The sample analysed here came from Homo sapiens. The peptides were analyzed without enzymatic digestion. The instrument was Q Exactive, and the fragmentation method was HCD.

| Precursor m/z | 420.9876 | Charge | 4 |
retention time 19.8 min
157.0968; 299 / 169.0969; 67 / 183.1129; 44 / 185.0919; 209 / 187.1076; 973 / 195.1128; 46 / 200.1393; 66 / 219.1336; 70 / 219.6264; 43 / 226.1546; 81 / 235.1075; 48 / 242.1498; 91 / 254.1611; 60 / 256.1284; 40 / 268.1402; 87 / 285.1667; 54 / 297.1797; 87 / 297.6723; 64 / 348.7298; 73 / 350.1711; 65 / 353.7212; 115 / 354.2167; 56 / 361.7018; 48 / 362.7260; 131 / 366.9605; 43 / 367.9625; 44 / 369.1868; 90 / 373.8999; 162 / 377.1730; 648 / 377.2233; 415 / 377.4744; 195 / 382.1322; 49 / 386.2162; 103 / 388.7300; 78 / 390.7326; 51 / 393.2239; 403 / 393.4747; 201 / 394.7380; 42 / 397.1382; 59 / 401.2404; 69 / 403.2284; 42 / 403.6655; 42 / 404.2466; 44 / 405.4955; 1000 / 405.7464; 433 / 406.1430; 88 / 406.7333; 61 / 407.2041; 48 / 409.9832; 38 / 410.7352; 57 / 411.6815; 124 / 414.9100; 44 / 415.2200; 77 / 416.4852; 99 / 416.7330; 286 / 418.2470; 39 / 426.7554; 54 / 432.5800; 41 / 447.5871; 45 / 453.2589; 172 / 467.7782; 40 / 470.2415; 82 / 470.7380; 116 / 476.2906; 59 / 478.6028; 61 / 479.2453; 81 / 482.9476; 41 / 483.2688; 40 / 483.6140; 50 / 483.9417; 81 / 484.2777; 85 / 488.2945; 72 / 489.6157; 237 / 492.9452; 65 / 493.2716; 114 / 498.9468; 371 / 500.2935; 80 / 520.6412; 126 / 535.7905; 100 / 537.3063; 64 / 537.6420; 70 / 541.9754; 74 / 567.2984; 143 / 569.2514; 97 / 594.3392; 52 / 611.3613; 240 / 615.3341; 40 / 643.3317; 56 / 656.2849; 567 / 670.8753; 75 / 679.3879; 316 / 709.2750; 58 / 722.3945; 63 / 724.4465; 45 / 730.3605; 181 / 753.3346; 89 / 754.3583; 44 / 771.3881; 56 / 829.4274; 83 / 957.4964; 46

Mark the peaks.
187.1076 (y2) | 567.2984 (y5) | 730.3605 (y6) | 829.4274 (y7) | 415.2200 (y7^2+) | 957.4964 (y8) | 479.2453 (y8^2+) | 535.7905 (y9^2+) | 432.5800 (y11^3+) | 285.1667 (b2) | 386.2162 (b3) | 483.2688 (b4) | 611.3613 (b5) | 724.4465 (b6) | 362.7260 (b6^2+) | 242.1498 (b6^3+) | 426.7554 (b7^2+) | 476.2906 (b8^2+) | 679.3879 (b11^2+) | 453.2589 (b11^3+) | 498.9468 (b12^3+) | 169.0969 (y2-H2O) | 470.2415 (y8-H2O^2+) | 470.7380 (y8-NH3^2+) | 268.1402 (b2-NH3) | 369.1868 (b3-NH3) | 594.3392 (b5-NH3) | 297.1797 (b5-H2O^2+) | 297.6723 (b5-NH3^2+) | 353.7212 (b6-H2O^2+) | 354.2167 (b6-NH3^2+) | 418.2470 (b7-NH3^2+) | 467.7782 (b8-NH3^2+) | 670.8753 (b11-NH3^2+) | 416.4852 (parent-H2O^4+) | 416.7330 (parent-NH3^4+) | 350.1711 (int(VYS)) | 407.2041 (int(YSR))

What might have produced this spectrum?
QRTPKIQVYSRHPA (0.99)

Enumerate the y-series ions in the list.
y2, y5, y6, y7, y8, y9 and y11.

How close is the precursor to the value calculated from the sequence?
By calculation the m/z is 420.9878, which means an error of -0.4 ppm.

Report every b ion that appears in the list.
b2, b3, b4, b5, b6, b7, b8, b11 and b12.

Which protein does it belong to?
Beta-2-microglobulin (B2M, P61769), residues 22 to 35.